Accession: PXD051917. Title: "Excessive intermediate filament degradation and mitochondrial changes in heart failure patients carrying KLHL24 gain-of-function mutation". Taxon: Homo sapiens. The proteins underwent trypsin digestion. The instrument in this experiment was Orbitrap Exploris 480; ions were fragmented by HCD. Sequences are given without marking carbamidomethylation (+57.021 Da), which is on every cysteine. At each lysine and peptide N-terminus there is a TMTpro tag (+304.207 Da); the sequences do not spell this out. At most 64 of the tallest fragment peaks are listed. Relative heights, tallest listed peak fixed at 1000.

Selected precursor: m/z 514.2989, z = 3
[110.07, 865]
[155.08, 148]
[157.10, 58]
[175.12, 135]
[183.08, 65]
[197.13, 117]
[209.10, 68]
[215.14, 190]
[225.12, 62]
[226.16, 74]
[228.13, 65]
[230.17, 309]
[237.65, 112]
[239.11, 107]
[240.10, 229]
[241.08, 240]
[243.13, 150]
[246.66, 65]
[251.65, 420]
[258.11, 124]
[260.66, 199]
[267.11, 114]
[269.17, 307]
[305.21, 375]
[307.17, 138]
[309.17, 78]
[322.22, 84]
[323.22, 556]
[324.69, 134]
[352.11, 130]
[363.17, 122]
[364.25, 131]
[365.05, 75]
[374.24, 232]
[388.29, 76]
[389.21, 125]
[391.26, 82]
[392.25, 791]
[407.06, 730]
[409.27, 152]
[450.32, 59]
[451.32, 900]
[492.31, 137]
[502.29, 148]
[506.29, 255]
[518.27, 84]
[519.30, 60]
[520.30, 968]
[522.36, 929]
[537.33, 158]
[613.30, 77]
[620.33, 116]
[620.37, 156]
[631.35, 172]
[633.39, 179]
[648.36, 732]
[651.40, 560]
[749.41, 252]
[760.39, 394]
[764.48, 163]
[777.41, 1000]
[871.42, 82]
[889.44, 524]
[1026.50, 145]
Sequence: SQQELEAK
Probability correct: 99%
Modifications: only the fixed ones | Chemical formula: C54[13C]14H115N13[15N]4O22 | Calculated monoisotopic mass: 1539.8754 Da | Mass error: -0.3 ppm | Explained intensity: 51% | Protein: Cytoskeleton-associated protein 5 (CKAP5, Q14008) | Organism: Homo sapiens | Neutral mass: 1539.875 Da
Peak annotations:
| m/z | ion |
|---|---|
| 451.32 | y1+ |
| 226.16 | y1++ |
| 522.36 | y2+ |
| 651.40 | y3+ |
| 764.48 | y4+ |
| 392.25 | b1+ |
| 520.30 | b2+ |
| 648.36 | b3+ |
| 777.41 | b4+ |
| 633.39 | y3-H2O+ |
| 374.24 | y4-NH3++ |
| 502.29 | b2-H2O+ |
| 364.25 | a1+ |
| 492.31 | a2+ |
| 620.37 | a3+ |
| 749.41 | a4+ |
| 215.14 | internal EL-CO |
| 225.12 | internal EL-H2O |
| 240.10 | internal QE-H2O |
| 243.13 | internal EL |
| 258.11 | internal QE |
| 305.21 | tag ion |